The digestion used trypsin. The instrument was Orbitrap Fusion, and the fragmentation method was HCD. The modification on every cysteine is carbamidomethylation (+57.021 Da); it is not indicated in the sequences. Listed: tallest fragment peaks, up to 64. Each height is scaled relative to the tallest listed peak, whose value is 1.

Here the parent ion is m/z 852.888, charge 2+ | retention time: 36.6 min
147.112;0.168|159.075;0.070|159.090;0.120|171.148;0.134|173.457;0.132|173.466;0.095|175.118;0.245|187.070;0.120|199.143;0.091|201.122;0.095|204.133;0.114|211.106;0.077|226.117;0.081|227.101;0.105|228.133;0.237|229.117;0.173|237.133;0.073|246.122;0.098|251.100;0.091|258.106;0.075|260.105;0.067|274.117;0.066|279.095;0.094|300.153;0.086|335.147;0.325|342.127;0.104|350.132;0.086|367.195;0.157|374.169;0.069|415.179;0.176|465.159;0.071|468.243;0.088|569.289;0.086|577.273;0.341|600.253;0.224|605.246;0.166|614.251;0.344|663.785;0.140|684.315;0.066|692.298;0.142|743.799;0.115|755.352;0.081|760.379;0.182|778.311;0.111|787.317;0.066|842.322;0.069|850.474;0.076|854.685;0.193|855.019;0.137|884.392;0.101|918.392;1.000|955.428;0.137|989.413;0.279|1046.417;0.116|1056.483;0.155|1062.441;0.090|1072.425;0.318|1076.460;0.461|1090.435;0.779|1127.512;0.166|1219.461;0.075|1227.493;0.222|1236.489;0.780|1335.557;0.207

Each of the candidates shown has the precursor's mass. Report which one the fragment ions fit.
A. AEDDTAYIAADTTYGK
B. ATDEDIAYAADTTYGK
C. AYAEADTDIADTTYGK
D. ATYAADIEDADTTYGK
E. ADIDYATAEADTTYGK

Result: E, ADIDYATAEADTTYGK. Matched b and y fragment ions: 7 for A, 7 for B, 7 for C, 7 for D and 14 for E.

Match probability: 0.99
Labelled peaks:
| m/z | ion |
|---|---|
| 147.112 | y1 |
| 159.075 | a2 |
| 187.070 | b2 |
| 204.133 | y2 |
| 300.153 | b3 |
| 367.195 | y3 |
| 415.179 | b4 |
| 468.243 | y4 |
| 569.289 | y5 |
| 684.315 | y6 |
| 755.352 | y7 |
| 884.392 | y8 |
| 955.428 | y9 |
| 1056.483 | y10 |
| 1127.512 | y11 |